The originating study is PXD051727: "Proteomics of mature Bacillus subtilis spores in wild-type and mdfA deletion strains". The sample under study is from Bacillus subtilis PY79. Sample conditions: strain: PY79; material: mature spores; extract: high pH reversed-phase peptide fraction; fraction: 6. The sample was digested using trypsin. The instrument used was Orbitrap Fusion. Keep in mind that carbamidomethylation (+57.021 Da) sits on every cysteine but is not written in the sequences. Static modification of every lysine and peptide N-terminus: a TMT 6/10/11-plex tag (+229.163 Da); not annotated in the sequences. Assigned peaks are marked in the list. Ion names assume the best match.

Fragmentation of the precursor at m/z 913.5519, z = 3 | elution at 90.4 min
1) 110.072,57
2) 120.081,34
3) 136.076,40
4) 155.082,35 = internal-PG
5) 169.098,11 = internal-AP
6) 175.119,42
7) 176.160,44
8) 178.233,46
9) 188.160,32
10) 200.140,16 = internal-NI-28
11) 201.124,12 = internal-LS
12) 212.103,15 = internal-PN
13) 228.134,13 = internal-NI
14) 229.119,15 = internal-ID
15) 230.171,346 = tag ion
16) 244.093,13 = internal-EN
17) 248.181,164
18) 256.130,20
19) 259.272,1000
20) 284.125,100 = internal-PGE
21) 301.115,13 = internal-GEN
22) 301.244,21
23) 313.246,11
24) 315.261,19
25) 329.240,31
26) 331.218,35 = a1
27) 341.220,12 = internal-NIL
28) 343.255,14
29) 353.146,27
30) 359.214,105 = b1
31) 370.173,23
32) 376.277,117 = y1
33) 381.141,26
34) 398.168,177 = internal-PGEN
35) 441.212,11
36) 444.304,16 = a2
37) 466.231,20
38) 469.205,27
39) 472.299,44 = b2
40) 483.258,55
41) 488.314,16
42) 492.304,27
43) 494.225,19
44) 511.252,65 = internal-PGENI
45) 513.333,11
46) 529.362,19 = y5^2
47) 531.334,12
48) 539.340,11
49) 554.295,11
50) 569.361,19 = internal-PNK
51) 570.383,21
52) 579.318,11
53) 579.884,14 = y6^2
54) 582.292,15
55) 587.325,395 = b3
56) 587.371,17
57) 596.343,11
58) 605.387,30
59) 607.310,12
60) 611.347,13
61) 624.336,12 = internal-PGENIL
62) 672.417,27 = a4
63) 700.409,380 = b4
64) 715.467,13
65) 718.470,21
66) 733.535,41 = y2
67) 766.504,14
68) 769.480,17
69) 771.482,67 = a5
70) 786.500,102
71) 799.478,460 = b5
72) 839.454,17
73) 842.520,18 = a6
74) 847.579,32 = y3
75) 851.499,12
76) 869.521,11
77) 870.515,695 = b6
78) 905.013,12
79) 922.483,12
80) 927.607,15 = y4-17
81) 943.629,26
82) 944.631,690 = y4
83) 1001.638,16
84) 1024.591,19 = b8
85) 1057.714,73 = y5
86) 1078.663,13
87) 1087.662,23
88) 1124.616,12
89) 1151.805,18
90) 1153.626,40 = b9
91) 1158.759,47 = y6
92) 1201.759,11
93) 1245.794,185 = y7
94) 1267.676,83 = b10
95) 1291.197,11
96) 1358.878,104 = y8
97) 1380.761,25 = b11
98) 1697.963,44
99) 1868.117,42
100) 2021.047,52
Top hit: EIDLVAPGENILSTLPNKK (confidence 90%)
Calculated monoisotopic mass: 2737.6198 Da | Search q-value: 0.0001 | Source protein: Major intracellular serine protease (isp, P11018) | Taxon: Bacillus subtilis | Neutral mass: 2737.634 Da | Order not fixed by the main ion series: P7-G8